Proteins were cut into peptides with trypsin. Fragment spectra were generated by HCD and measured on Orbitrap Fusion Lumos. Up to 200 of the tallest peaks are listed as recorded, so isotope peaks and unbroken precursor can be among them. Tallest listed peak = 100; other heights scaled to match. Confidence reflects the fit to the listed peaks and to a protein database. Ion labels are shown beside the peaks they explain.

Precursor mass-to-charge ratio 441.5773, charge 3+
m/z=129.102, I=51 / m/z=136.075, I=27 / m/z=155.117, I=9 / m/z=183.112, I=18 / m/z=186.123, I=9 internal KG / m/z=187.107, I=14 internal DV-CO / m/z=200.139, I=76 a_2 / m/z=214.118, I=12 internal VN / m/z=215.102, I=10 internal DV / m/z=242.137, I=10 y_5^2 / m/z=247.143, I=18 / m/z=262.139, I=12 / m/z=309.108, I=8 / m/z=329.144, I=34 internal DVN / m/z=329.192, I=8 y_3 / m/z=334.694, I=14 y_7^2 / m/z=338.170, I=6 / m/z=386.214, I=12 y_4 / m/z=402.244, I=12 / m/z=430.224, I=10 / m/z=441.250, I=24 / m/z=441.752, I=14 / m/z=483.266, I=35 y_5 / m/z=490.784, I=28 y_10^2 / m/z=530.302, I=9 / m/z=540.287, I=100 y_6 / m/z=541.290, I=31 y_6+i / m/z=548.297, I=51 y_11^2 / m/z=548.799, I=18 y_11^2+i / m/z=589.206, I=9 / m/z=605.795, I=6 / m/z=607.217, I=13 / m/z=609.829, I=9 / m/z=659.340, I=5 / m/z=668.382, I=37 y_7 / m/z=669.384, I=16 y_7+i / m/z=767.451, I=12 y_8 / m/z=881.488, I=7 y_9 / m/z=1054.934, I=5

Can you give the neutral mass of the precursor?
The neutral mass is 1321.710 Da, from (m/z − 1.00728) × 3.

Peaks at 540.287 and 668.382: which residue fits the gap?
With a residue mass of 128.095, lysine (K) matches the gap of 128.095.

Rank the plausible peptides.
NLDVNVKGPGPGR (prob. 0.99)

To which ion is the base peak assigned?
You are looking at y_6 at m/z 540.287, which corresponds to the last 6 residues (GPGPGR), charge 1+.

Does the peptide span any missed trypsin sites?
1 in total, after K7.

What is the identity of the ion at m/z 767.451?
m/z 767.451 = y_8; the last 8 residues (VKGPGPGR), charge 1+.